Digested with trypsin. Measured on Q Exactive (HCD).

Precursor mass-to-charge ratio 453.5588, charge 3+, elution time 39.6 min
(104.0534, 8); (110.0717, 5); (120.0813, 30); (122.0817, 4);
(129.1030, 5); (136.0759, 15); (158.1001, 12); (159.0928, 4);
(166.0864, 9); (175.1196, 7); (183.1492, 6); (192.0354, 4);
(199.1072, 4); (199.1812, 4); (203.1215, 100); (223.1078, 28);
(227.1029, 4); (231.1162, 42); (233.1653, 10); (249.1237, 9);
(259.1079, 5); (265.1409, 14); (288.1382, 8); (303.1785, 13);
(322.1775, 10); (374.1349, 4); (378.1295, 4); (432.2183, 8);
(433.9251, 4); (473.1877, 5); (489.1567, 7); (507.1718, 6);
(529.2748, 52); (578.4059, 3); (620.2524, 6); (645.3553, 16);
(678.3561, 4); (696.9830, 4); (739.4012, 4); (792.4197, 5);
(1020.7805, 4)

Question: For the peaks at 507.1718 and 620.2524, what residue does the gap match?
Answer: Gap 113.0806: leucine or isoleucine (L/I), residue mass 113.0841.

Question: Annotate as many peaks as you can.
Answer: immonium F 120.08; y1 175.12; a2 249.12; b2-H2O 259.11; y4 2+ 265.14; y2 303.18; b3-H2O 374.13; int(FDD) 378.13; y3 432.22; b4-H2O 489.16; b4 507.17; y4 529.27; b5 620.25; y6 739.40

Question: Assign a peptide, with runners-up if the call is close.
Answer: {"EFDDLPLPEQR": "confident, 99%"}

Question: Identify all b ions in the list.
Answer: b4 and b5.

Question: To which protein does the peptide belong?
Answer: Calcium-transporting ATPase (ATP2A1, A0A8D1AY45, Sus scrofa), residues 656 to 666 (other genes whose proteins hold it: 2).